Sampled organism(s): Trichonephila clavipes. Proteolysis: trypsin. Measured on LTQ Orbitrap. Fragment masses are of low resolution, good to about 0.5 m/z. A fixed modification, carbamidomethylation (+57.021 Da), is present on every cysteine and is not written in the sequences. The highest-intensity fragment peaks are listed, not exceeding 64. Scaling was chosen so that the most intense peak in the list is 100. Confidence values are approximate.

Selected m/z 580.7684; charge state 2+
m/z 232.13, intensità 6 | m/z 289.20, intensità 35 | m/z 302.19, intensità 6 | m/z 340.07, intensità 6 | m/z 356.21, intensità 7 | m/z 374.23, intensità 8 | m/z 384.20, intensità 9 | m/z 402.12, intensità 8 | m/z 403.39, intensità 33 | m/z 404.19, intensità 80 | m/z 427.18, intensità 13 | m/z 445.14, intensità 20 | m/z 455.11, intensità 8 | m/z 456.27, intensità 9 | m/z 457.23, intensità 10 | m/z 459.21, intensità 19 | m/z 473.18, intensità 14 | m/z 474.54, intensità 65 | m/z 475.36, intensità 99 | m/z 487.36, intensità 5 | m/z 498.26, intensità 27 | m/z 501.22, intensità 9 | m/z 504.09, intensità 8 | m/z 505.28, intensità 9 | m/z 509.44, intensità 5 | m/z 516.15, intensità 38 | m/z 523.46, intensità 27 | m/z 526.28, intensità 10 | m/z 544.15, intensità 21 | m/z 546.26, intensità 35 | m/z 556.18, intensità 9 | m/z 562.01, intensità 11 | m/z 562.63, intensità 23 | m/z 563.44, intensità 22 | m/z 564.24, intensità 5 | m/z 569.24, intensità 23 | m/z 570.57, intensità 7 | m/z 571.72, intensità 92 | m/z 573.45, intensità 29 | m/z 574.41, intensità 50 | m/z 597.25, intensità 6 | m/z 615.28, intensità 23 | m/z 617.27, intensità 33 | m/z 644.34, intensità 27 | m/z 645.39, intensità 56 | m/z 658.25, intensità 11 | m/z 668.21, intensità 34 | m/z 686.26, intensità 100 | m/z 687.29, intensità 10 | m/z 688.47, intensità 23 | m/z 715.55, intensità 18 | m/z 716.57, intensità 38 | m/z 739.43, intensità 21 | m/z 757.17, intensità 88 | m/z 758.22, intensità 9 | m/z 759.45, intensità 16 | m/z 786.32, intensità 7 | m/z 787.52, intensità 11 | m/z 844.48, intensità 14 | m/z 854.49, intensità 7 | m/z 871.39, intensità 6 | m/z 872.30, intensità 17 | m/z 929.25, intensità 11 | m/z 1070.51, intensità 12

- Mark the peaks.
  y3	289.20
y4	404.19
y5	475.36
y6	546.26
y7	617.27
y8	688.47
y9	759.45
b5	402.12
b6	473.18
b7	544.15
b8	615.28
b9	686.26
b11	872.30
b12	929.25
y5-H2O	457.23
b5-H2O	384.20
b6-H2O	455.11
b7-H2O	526.28
b8-H2O	597.25
b10-H2O	739.43
b11-H2O	854.49
a5	374.23
a6	445.14
parent-H2O(2+)	571.72
b9 iso1	687.29

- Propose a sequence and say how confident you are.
  GSDAAAAAAADGGR
Conf.: 99%

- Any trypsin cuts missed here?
  There are none.

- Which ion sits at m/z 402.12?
  m/z 402.12 is due to b5, that is, the first 5 residues (GSDAA), charge 1+.

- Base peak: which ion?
  m/z 686.26 is identified as b9, representing the first 9 residues (GSDAAAAAA), charge 1+.